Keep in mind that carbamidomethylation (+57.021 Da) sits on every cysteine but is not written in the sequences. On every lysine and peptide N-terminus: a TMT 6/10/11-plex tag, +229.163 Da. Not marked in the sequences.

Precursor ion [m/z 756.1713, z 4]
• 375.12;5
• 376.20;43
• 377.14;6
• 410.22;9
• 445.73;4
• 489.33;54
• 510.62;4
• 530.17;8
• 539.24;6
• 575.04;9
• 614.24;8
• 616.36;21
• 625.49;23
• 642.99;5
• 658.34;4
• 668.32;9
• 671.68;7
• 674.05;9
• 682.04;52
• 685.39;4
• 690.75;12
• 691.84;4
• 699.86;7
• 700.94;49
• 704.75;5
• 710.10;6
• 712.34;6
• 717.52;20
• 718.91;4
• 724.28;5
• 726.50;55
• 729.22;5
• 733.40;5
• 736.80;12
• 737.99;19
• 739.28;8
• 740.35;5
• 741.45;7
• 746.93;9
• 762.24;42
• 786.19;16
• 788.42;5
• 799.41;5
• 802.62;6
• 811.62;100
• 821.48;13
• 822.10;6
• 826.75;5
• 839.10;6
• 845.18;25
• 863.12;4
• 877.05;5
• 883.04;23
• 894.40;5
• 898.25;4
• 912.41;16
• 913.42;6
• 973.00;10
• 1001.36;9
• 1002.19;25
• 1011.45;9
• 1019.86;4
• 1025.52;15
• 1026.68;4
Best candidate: no reliable match
Measured neutral mass: 3020.656 Da

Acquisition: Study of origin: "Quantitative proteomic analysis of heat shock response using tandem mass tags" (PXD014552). Origin (species): Saccharomyces cerevisiae. Yeast proteome changes during the heat shock response were quantified with TMT 2-plex labelling to assess the precision of peptide-level quantitation using multinotch MS3. Each labelled mix combines two conditions, was fractionated by basic-pH reversed-phase chromatography, and was analysed as a series of fractions; three such experiments were run. The sample: run type: fraction series; method: TMT 2-plex, multinotch SPS-MS3, Orbitrap Fusion; fraction: super-fraction 5. Fragment m/z values are accurate only to about 0.5.